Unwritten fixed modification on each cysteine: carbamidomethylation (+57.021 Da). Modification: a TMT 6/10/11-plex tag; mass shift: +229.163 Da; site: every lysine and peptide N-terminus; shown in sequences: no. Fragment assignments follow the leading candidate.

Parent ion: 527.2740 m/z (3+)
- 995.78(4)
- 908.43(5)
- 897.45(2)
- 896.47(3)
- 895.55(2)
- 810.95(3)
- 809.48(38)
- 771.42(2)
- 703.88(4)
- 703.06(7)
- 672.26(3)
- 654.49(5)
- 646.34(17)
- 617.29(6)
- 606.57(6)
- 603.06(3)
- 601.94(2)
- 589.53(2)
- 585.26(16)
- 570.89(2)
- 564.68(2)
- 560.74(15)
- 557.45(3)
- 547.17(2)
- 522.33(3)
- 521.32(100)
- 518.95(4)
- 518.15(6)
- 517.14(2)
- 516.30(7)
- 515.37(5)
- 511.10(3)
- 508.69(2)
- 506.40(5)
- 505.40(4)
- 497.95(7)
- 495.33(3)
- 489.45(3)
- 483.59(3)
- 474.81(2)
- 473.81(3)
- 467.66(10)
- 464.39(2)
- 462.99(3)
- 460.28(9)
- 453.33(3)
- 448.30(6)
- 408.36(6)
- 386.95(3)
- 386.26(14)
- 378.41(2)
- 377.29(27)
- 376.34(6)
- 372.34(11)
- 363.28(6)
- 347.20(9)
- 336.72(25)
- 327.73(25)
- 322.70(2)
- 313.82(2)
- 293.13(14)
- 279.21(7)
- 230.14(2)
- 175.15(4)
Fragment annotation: 521.32 -> precursor-H2O+++, 809.48 -> y7+, 377.29 -> b1+, 327.73 -> b4-H2O++, 336.72 -> b4++, 646.34 -> y6+, 585.26 -> b3+, 560.74 -> b8++, 386.26 -> b5++, 293.13 -> b3++, 372.34 -> y10-H2O+++, 467.66 -> b6++, 460.28 -> y4+, 347.20 -> y3+, 448.30 -> b2+, 908.43 -> y8+, 175.15 -> y1+, 557.45 -> a3+, 378.41 -> b1+ iso1, 771.42 -> b5+
Suggested sequence: FAHSVYDALGDR [secure]
Mods: only the fixed ones; Formula: C68[13C]4H107N18[15N]O21; Matched intensity: 68%; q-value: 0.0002; Protein: Glycoside hydrolase family 1 protein (PAPYR_8493, A0ABQ8UAH9); Protein's organism: Paratrimastix pyriformis; Precursor neutral mass: 1578.800 Da; Residues whose order the peaks leave open: D7-A8, G10-D11

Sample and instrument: Biological source: Paratrimastix pyriformis. Sample details: material: cells; tmt channels: differential centrifugation subcellular fractions (LOPIT). The proteins were cleaved with trypsin. Spectra were recorded on Orbitrap Fusion using CID fragmentation. MS2 resolution: low (0.5 m/z tolerance).